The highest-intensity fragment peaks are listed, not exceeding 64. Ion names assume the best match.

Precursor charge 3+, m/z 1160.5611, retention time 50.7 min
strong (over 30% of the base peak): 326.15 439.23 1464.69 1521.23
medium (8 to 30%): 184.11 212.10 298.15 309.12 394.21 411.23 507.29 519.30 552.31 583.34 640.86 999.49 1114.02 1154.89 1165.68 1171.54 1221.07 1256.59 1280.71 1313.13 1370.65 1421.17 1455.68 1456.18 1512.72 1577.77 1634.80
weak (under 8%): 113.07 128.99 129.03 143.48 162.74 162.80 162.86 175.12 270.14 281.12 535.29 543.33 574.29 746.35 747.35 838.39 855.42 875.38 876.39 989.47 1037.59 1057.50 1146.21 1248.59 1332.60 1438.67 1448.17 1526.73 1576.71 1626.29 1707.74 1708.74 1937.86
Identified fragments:
y1 +R 175.12
y5 543.33
y10 1037.59
y10 2+ 519.30
y11 +K 1165.68
y11 2+ 583.34
y12 +D 1280.71
y12 2+ 640.86
y18 2+ 999.49
y20 2+ +ND 1114.02
y21 2+ +D 1171.54
y22 2+ +V 1221.07
y23 2+ +A 1256.59
y24 2+ +I 1313.13
y25 2+ +D 1370.65
y26 2+ +T 1421.17
y27 2+ +S 1464.69
y28 2+ +I 1521.23
y29 2+ +L 1577.77
y30 2+ +N 1634.80
b2 +[Delta:H(2)C(2)]-NA 212.10
b3 +N 326.15
b4 +L 439.23
b5 +I 552.31
b8 +STD 855.42
y27-H2O 2+ 1455.68
y27-NH3 2+ 1456.18
y28-NH3 2+ 1512.72
y30-NH3 2+ 1626.29
b3-NH3 309.12
b5-NH3 535.29
b8-NH3 838.39
a1 113.07
a2 184.11
a3 298.15
a4 411.23
p-NH3 3+ 1154.89
internal PAT 270.14
Peptide call: [Delta:H(2)C(2)]-NANLISTDIAVDNDVNMEEDDKPGPSRPATVR
Match probability: 85%
Also possible: none
Mods: an acetaldehyde adduct on the N-terminus; Calculated monoisotopic mass: 3478.6634 Da; Precursor error: -0.6 ppm; Intensity explained: 85%; Backbone bonds with an ion: 17 of 31; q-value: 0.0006; Source protein: Condensin complex subunit capg-1 (capg-1, G5EFJ4); Residues the ladder does not order: N1-A2, N13-D14, V15-D20, P23-R27, P28-V31

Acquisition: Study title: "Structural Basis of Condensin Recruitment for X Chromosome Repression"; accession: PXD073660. Species: Caenorhabditis elegans. Experimental condition: treatment: BS3 cross-linking; dose: 0.5 mM BS3; extract: in-gel trypsin digest of cross-linked bands. Enzyme used for proteolysis: trypsin. The data come from Orbitrap Ascend.